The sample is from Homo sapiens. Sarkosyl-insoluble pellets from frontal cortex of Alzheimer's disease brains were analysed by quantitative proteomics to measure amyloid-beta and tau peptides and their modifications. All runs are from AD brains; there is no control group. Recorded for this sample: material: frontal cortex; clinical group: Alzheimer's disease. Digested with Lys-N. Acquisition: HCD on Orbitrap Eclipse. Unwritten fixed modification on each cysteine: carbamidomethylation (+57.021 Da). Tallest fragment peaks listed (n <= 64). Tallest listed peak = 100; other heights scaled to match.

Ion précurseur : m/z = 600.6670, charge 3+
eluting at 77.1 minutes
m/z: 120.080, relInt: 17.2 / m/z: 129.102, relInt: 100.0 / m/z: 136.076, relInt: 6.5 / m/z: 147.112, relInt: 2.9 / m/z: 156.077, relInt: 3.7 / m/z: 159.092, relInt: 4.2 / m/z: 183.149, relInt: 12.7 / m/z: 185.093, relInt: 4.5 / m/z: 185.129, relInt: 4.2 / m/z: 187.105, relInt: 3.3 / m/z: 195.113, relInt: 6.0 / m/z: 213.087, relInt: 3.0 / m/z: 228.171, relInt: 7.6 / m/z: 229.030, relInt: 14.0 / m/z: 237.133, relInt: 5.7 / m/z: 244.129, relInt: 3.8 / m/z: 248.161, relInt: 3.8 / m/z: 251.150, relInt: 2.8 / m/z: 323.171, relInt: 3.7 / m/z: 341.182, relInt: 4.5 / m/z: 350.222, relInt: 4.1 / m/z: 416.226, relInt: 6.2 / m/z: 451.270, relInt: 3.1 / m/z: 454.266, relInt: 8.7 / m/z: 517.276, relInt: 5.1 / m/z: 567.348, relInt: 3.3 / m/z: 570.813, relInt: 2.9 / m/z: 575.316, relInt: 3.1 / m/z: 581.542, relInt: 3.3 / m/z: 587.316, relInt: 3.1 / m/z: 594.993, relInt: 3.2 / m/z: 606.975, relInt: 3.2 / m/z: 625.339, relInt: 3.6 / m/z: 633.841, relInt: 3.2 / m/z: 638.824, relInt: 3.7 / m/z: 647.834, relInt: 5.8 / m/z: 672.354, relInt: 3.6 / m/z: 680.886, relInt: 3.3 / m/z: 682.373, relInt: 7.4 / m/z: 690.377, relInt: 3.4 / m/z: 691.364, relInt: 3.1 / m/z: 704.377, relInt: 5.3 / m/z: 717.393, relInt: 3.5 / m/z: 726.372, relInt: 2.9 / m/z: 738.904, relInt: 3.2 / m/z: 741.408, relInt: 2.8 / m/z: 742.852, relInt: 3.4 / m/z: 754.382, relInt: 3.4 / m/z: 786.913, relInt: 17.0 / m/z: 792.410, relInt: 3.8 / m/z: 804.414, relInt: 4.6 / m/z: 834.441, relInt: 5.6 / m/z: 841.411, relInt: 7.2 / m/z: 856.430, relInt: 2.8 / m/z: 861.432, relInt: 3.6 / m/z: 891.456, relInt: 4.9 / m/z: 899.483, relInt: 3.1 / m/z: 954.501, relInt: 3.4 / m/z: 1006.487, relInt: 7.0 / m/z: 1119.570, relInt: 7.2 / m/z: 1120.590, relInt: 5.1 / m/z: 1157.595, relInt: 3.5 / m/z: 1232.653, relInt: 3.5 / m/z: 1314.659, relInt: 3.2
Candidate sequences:
* KVPDKLLDSSTVTHLF [99%]
Formula: C82H134N20O25; Calculated monoisotopic mass: 1798.9829 Da; Share of listed intensity explained: 29%; Bond coverage: 10 of 15; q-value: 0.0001; Protein match: Proteasome subunit alpha type-6 (PSMA6, P60900); Taxon: Homo sapiens; Order not fixed by the main ion series: K1-V2, P3-D4, T11-V12, H14-F16
Fragment matches: immonium F (120.080), b2 (228.171), internal PDK (341.182), y3 (416.226), internal VTHL (451.270), internal PDKL (454.266), y4 (517.276), internal PDKLL (567.348), p-NH3^3 (594.993), y12-NH3^2 (672.354), y12^2 (680.886), internal PDKLLD (682.373), y6 (717.393), y14^2 (786.913), y7 (804.414), y8 (891.456), y9 (1006.487), y10 (1119.570), y11 (1232.653)